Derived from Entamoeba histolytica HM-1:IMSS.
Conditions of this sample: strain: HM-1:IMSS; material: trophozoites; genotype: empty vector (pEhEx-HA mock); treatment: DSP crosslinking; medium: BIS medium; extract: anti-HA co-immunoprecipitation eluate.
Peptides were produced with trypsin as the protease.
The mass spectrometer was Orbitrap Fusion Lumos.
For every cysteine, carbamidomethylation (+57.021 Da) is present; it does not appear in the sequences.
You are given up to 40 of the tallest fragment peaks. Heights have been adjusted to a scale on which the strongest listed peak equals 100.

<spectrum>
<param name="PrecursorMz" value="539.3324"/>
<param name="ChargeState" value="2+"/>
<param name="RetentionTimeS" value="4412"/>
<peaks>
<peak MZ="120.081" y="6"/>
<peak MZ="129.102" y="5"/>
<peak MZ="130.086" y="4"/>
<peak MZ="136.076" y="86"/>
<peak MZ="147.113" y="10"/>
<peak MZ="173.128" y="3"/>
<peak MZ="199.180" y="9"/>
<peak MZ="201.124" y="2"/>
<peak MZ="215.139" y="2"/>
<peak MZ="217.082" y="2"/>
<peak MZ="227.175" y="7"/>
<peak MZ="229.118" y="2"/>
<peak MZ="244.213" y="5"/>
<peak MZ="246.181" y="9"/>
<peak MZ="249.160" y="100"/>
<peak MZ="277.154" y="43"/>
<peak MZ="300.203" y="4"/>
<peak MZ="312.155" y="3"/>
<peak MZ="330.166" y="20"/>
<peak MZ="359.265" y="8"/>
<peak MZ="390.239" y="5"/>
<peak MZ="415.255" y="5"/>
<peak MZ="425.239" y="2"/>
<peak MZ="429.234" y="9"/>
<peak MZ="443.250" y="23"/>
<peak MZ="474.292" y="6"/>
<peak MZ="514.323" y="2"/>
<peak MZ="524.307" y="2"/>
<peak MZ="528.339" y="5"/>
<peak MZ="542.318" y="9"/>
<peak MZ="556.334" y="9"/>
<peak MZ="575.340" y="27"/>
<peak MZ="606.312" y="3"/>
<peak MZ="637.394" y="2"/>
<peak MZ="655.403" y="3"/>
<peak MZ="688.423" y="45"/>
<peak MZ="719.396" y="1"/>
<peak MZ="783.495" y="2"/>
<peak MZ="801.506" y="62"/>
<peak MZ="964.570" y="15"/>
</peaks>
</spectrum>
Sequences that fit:
- LYIITDLVK, 99%
Modified residues: none; Precursor mass error: +1.9 ppm; Matched intensity: 89%; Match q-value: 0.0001; Observed mass: 1076.650 Da; Order taken from the database: none
What each peak is:
  147.113 y1
  246.181 y2
  359.265 y3
  474.292 y4
  575.340 y5
  688.423 y6
  801.506 y7
  964.570 y8
  277.154 b2
  390.239 b3
  719.396 b6
  129.102 y1-H2O
  130.086 y1-NH3
  783.495 y7-H2O
  249.160 a2
  199.180 II-CO internal
  201.124 DL-CO internal
  215.139 IT internal
  217.082 TD internal
  227.175 II internal
  229.118 DL internal
  312.155 ITD-H2O internal
  330.166 ITD internal
  429.234 TDLV internal
  443.250 IITD internal
  136.076 Y immonium